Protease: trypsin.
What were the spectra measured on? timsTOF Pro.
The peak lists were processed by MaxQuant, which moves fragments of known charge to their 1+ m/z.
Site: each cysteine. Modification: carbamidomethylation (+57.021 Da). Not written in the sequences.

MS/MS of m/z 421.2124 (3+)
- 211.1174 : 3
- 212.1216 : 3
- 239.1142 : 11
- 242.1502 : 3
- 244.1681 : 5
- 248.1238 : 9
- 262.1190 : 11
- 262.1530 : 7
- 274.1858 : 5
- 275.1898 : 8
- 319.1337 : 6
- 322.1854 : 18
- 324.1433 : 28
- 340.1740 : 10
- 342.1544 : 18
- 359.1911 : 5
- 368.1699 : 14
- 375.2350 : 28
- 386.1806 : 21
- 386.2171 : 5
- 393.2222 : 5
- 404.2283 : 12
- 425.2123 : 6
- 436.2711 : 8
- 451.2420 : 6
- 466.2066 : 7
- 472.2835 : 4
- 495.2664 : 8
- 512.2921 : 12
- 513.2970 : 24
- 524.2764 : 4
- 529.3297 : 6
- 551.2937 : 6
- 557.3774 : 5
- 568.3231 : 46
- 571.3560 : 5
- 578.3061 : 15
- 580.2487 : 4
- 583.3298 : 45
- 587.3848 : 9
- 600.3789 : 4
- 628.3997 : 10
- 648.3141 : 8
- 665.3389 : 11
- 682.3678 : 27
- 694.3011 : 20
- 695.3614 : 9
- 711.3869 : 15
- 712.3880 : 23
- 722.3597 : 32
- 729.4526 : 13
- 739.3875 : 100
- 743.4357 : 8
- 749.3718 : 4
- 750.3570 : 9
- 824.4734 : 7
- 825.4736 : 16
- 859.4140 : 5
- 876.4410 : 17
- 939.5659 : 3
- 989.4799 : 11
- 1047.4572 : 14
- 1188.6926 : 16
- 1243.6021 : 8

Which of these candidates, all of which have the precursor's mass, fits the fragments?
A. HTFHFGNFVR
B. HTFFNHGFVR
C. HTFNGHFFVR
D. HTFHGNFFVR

Chosen: D (HTFHGNFFVR). In terms of matched b and y ions, the counts are 6 for A, 4 for B, 6 for C and 9 for D.

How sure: 0.99
Labelled peaks: 211.1174 a2+ | 239.1142 b2+ | 262.1190 b4++ | 274.1858 y2+ | 342.1544 int(FHG) | 368.1699 b3-H2O+ | 386.1806 b3+ | 404.2283 y3-NH3+ | 466.2066 int(GNFF) | 551.2937 y4-NH3+ | 568.3231 y4+ | 665.3389 y5-NH3+ | 682.3678 y5+ | 694.3011 b6+ | 722.3597 y6-NH3+ | 739.3875 y6+ | 859.4140 y7-NH3+ | 876.4410 y7+